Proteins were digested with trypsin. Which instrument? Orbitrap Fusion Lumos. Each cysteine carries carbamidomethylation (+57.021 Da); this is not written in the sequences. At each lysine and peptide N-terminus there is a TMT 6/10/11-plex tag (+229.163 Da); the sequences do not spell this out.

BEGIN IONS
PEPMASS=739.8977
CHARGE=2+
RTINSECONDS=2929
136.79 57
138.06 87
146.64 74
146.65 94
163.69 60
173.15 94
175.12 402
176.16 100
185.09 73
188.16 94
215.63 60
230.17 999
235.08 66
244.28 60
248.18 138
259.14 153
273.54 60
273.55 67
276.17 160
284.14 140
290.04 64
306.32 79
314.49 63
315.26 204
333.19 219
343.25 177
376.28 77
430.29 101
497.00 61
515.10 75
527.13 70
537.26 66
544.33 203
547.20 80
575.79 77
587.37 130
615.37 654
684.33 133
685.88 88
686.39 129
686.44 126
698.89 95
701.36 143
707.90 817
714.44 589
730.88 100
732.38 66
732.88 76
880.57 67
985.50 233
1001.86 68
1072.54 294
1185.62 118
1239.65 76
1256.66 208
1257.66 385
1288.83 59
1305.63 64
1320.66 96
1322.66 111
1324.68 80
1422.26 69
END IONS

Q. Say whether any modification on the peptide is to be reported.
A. Yes, it bears oxidation on M11.

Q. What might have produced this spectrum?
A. LSGGAVPSASM[Oxidation]TR
Conf.: firm, 99%

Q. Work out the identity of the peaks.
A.
175.12,y1 +R
276.17,y2 +T
343.25,b1 +L
430.29,b2 +S
544.33,b4 +GG
615.37,b5 +A
714.44,b6 +V
259.14,y2-NH3
701.36,y7-CH4SO
985.50,y11-CH4SO
1072.54,y12-CH4SO
1185.62,b11-H2O
315.26,a1
587.37,a5
686.44,a6
707.90,prec-CH4SO^2
730.88,prec-H2O^2
230.17,tag ion